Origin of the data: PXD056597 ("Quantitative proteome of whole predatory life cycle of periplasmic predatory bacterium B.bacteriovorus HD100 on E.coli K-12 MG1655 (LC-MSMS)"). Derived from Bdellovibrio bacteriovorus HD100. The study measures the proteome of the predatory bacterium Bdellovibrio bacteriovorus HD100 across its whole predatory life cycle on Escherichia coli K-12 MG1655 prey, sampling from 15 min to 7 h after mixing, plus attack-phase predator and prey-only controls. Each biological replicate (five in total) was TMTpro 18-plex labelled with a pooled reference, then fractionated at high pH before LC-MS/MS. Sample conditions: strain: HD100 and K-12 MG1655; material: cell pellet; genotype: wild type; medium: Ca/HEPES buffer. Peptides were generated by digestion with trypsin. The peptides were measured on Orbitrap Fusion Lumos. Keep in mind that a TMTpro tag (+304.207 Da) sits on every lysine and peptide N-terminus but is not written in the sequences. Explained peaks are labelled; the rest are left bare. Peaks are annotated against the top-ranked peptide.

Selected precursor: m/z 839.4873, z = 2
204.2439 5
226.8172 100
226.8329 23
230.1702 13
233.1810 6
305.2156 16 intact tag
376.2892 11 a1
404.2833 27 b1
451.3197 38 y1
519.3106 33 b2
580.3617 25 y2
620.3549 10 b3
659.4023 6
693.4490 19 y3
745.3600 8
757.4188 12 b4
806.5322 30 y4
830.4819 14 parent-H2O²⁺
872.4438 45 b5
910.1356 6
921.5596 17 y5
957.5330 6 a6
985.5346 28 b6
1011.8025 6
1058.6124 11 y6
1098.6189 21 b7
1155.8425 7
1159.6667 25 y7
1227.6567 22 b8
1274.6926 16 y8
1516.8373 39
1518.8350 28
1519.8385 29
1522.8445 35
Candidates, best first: {"VDTHDLLEK": 0.99}
Mods: only the fixed ones
Elemental formula: C62[13C]14H126N14[15N]4O23
Mass error: +0.4 ppm
Bond coverage: 8 of 8
Neutral mass: 1676.960 Da